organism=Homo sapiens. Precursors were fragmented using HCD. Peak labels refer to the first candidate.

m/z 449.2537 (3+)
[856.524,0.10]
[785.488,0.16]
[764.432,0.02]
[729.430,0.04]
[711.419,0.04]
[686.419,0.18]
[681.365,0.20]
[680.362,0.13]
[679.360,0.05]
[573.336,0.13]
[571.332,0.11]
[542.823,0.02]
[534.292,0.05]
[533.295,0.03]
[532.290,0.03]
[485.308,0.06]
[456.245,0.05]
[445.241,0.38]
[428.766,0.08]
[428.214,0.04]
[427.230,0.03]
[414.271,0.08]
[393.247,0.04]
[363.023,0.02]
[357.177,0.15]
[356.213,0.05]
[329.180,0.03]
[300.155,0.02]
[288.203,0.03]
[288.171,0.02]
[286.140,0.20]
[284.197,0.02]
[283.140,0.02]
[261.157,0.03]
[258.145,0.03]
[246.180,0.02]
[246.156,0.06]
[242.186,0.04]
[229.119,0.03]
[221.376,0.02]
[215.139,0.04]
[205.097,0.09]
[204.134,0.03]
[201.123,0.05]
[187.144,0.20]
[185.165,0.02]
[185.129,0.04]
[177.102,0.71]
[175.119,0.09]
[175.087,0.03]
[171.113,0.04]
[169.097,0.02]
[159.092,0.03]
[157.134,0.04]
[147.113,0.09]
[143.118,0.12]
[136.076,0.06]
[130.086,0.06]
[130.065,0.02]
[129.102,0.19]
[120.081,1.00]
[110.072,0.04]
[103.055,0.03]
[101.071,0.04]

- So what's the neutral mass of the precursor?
  Applying (m/z − 1.00728) × 3 yields 1344.739 Da.

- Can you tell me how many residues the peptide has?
  Number of residues: 13.

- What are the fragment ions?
  y1 147.11; y2 261.16; y4 445.24; y5 573.34; y6 686.42; y7 785.49; y7^2+ 393.25; y8 856.52; y8^2+ 428.77; y9^2+ 485.31; y10^2+ 542.82; y11^2+ 571.33; b2 205.10; y1-H2O 129.10; y1-NH3 130.09; y4-H2O 427.23; y4-NH3 428.21; a2 177.10; int. AV-CO 143.12; int. LA-CO 157.13; int. AV 171.11; int. LA 185.13; int. DL-CO 201.12; int. DL 229.12; int. LK 242.19; int. LAV 284.20; int. GDL 286.14; int. DLA 300.16; int. GDLA 357.18; imm. F 120.08

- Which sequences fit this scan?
  1. GFGDLAVLKPSNK: very strong

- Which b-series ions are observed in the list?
  b2.

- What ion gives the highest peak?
  Ion imm. F is the peak at m/z 120.081: the immonium ion of phenylalanine.